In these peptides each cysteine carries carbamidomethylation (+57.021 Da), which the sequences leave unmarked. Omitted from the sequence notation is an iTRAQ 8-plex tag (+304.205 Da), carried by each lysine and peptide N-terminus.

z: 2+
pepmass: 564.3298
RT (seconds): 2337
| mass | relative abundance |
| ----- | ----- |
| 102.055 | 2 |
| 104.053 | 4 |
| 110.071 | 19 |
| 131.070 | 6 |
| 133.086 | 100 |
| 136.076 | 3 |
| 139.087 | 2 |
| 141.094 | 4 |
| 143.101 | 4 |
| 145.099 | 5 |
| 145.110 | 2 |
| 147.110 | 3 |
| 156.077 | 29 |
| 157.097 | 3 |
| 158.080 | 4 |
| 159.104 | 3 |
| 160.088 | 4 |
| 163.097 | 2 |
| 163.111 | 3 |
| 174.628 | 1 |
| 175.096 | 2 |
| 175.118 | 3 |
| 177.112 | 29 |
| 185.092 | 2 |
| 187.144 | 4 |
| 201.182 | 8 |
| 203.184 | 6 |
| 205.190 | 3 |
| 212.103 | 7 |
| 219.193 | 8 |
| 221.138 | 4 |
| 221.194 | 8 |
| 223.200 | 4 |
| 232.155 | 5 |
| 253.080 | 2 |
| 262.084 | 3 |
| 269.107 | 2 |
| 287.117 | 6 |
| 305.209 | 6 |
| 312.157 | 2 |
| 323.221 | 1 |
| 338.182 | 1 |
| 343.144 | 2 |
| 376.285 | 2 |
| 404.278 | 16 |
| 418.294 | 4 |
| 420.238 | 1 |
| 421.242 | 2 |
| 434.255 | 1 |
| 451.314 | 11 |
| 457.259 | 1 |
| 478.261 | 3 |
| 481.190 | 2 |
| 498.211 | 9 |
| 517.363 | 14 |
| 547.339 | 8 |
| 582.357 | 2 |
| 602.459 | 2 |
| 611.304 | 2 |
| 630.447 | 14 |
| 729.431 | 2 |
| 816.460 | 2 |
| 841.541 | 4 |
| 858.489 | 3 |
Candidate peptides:
- VILPNMH, probability 0.95
Calculated mass: 1126.6476 Da
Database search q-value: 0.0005
Protein: Exportin-2 (CAS, A0A3R7M401)
Organism: Penaeus vannamei
Precursor neutral mass: 1126.645 Da
Cleavage: one end was not made by the enzyme
Identified fragments: 156.08 -> y1, 110.07 -> immonium H, 404.28 -> b1, 630.45 -> b3, 517.36 -> b2, 498.21 -> y4, 287.12 -> y2, 841.54 -> b5, 104.05 -> immonium M, 376.29 -> a1, 343.14 -> internal-PNM, 269.11 -> y2-H2O, 602.46 -> a3, 481.19 -> y4-NH3

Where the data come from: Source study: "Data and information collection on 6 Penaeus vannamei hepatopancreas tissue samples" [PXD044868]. Material from Penaeus vannamei was analysed. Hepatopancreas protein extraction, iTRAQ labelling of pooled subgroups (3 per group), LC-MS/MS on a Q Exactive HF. Experimental condition: material: hepatopancreas; treatment: white spot syndrome virus infection; time: 12 h post infection. The protein sample was treated with trypsin for digestion. Instrument for these spectra: Q Exactive HF.